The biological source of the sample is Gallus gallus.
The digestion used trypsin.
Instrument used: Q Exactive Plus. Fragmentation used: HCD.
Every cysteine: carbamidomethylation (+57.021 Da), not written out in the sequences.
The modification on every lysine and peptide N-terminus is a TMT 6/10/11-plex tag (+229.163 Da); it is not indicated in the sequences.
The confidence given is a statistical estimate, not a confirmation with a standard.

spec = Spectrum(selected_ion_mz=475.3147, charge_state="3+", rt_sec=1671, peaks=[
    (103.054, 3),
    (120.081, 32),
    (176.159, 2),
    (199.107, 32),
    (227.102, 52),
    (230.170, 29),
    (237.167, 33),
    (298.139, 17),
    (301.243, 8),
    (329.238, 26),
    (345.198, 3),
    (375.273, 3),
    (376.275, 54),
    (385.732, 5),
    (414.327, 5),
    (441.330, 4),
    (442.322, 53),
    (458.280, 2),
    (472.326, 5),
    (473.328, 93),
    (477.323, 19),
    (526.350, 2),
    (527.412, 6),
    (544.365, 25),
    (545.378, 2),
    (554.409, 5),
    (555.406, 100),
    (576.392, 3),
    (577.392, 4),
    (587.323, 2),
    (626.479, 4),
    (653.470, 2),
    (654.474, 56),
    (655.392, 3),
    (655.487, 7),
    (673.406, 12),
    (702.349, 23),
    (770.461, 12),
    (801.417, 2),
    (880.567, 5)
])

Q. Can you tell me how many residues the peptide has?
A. 9 residues in total.

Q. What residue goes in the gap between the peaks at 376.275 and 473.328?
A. The spacing comes out at 97.053. That corresponds to proline (P), residue mass 97.053.

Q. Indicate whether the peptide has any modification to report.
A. The answer is no.

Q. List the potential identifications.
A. VILALDPPK
Assignment confidence: 90%

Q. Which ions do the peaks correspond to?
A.
230.17  whole tag
237.17  y2^2
301.24  a1
329.24  b1
376.28  y1
414.33  a2
442.32  b2
473.33  y2
527.41  a3
555.41  b3